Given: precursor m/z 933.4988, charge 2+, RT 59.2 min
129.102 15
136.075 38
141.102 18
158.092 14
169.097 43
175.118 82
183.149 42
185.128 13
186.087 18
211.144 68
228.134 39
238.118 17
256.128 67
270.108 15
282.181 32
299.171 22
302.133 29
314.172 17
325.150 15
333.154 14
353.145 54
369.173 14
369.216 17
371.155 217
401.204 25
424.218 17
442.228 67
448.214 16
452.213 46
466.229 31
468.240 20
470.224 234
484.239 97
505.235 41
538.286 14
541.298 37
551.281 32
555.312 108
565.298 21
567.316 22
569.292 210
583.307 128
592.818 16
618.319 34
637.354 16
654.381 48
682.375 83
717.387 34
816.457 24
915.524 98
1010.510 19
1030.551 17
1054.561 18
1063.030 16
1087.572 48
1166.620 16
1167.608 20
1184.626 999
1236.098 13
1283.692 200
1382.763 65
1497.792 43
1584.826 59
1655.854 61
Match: IPASDVVPGDVVVLGTGDR (prob. 99%)
Mods: none | Theoretical neutral mass: 1864.9894 Da | Intensity explained: 87% | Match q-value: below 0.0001 | Protein match: Cation-transporting P-type ATPase N-terminal domain-containing protein (PHATRDRAFT_23629, B7GCD8) | Position in protein: 159-177 | Taxon: Phaeodactylum tricornutum | Measured neutral mass: 1864.983 Da | Order not fixed by the main ion series: I1-P2, T16-D18
What each peak is: 141.102 int. PA-CO, 158.092 y1-NH3+, 169.097 int. PA, 175.118 y1+, 183.149 a2+, 211.144 b2+, 238.118 int. PAS-H2O, 256.128 int. PAS, 270.108 int. PGD, 282.181 b3+, 302.133 int. SDV, 314.172 int. DVV, 369.173 int. VPGD, 369.216 b4+, 371.155 int. PASD, 401.204 int. SDVV, 448.214 y4+, 466.229 b5-H2O+, 468.240 int. PGDVV, 470.224 int. PASDV, 484.239 b5+, 505.235 y5+, 555.312 a6+, 565.298 b6-H2O+, 567.316 int. PGDVVV, 569.292 int. PASDVV, 583.307 b6+, 592.818 y12++, 618.319 y6+, 654.381 a7+, 682.375 b7+, 717.387 y7+, 816.457 y8+, 915.524 y9+, 1030.551 y10+, 1087.572 y11+, 1166.620 y12-H2O+, 1167.608 y12-NH3+, 1184.626 y12+, 1283.692 y13+, 1382.763 y14+, 1497.792 y15+, 1584.826 y16+, 1655.854 y17+

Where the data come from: The sample was taken from Phaeodactylum tricornutum. Sample details: material: cells. Enzyme: trypsin. Analysis was carried out on Q Exactive Plus.